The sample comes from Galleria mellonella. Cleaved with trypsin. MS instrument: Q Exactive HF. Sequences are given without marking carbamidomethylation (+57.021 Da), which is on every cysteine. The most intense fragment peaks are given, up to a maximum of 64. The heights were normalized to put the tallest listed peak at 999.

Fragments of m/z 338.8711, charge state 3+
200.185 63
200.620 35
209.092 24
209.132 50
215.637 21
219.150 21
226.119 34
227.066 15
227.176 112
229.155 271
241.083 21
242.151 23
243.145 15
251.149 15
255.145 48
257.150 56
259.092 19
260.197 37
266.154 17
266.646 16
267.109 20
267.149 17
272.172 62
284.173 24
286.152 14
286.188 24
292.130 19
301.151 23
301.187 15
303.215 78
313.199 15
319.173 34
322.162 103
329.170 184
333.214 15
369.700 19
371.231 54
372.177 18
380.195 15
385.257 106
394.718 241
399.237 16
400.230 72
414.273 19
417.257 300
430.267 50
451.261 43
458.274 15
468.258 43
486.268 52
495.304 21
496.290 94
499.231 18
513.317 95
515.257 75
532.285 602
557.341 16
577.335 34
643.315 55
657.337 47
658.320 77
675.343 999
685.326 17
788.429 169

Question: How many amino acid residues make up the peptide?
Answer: A total of 8 residues.

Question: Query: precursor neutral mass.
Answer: Multiplying (m/z − 1.00728) by 3 gives a neutral mass of 1013.591 Da.

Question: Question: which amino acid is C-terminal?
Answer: It is arginine (R).

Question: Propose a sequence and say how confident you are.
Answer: LLLE[Methyl]DNKR
Certainty: 90%

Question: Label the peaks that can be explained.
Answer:
y3-NH3++: 200.620
y3++: 209.132
b2: 227.176
int. LE[Methyl]-CO: 229.155
int. E[Methyl]D-H2O: 241.083
int. NK: 243.145
int. LE[Methyl]: 257.150
int. E[Methyl]D: 259.092
y4++: 266.646
y2-NH3: 286.188
y2: 303.215
y5-H2O++: 329.170
int. LE[Methyl]D: 372.177
y6++: 394.718
y3-NH3: 400.230
y3: 417.257
y7++: 451.261
y4-NH3: 515.257
y4: 532.285
y5-H2O: 657.337
y5-NH3: 658.320
y5: 675.343
y6: 788.429

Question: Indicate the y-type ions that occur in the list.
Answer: y2, y3, y4, y5, y6 and y7.